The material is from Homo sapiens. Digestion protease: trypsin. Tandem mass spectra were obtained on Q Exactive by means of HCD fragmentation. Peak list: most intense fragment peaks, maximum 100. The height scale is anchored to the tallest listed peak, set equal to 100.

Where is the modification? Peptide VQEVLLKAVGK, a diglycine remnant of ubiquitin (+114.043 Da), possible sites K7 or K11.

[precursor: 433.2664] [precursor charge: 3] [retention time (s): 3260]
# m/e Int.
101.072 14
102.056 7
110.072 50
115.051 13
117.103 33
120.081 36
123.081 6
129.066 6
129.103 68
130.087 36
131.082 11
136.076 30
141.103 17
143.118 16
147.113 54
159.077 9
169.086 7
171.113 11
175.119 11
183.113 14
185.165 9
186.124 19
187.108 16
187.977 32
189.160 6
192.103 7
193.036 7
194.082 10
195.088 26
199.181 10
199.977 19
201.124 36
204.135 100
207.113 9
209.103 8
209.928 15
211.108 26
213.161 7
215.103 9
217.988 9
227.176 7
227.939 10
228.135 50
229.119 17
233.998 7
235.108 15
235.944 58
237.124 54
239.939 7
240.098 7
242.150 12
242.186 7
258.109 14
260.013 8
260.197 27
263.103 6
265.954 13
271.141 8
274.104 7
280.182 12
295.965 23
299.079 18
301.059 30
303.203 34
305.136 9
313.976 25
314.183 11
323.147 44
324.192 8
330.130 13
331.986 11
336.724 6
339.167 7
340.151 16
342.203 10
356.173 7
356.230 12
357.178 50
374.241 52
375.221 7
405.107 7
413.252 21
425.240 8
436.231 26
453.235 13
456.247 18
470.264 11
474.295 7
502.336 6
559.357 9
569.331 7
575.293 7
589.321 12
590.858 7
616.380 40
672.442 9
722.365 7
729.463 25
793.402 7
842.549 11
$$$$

Ion evidence (y1 at 147.113, y2 at 204.135 and y4 at 374.241) fits K7, not K11. It sits on K7: VQEVLLK[GG]AVGK.

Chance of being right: 99%
Fragment assignments: 101.072 = Q immonium, 102.056 = E immonium, 129.103 = y1-H2O, 130.087 = y1-NH3, 147.113 = y1, 186.124 = y2-H2O, 187.108 = y2-NH3, 204.135 = y2, 211.108 = b2-NH3, 228.135 = b2, 303.203 = y3, 324.192 = int EVL-H2O, 339.167 = b3-H2O, 340.151 = b3-NH3, 342.203 = int EVL, 356.230 = y4-H2O, 357.178 = b3, 374.241 = y4, 413.252 = int K[GG]AV, 456.247 = b4, 470.264 = int QEVL, 569.331 = b5, 590.858 = y10-H2O^2, 616.380 = y5, 729.463 = y6, 842.549 = y7
Likely interfering peptide: GHQLLSADVDIK (3+), giving 195.088 = b2, 260.197 = y2, 323.147 = b3, 436.231 = b4, 474.295 = y4, 589.321 = y5